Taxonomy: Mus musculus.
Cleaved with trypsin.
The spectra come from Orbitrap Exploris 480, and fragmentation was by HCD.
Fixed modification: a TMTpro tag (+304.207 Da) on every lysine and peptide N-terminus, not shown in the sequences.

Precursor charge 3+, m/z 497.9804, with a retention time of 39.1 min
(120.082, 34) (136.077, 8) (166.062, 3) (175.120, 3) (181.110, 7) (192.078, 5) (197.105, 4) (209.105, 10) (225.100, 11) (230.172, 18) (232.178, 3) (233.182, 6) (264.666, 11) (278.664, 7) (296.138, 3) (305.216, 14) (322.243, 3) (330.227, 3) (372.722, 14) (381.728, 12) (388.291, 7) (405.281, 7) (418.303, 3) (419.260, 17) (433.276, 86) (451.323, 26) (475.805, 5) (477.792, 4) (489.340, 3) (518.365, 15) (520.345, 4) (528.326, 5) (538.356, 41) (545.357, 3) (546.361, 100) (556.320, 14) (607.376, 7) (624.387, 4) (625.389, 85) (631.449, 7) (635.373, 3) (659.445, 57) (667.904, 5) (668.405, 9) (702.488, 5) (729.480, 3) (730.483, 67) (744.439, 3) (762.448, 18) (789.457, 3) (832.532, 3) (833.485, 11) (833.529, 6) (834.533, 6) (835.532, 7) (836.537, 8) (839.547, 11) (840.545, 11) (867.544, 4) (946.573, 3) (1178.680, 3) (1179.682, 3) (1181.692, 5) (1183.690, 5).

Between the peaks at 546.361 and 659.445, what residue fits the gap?
The match is leucine or isoleucine (L/I): gap 113.084, residue mass 113.084.

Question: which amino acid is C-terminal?
The residue is lysine (K).

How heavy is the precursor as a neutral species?
By the relation M = (m/z − 1.00728) × 3, M is 1490.919 Da.

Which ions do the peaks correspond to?
* 451.32 = y1 +K
* 538.36 = y2 +S
* 625.39 = y3 +S
* 762.45 = y4 +H
* 381.73 = y4^2
* 833.49 = y5 +A
* 946.57 = y6 +I
* 433.28 = b1 +Q
* 546.36 = b2 +I
* 659.45 = b3 +I
* 730.48 = b4 +A
* 867.54 = b5 +H
* 477.79 = b6^2 +S
* 520.35 = y2-H2O
* 607.38 = y3-H2O
* 744.44 = y4-H2O
* 372.72 = y4-H2O^2
* 405.28 = a1
* 518.37 = a2
* 631.45 = a3
* 702.49 = a4
* 839.55 = a5
* 181.11 = AH-CO internal
* 197.11 = HS-CO internal
* 209.11 = AH internal
* 225.10 = HS internal
* 296.14 = AHS internal
* 305.22 = tag ion
* 840.55 = a5+i

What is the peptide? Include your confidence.
QIIAHSSK [very high, 99%]

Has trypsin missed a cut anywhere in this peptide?
No missed sites.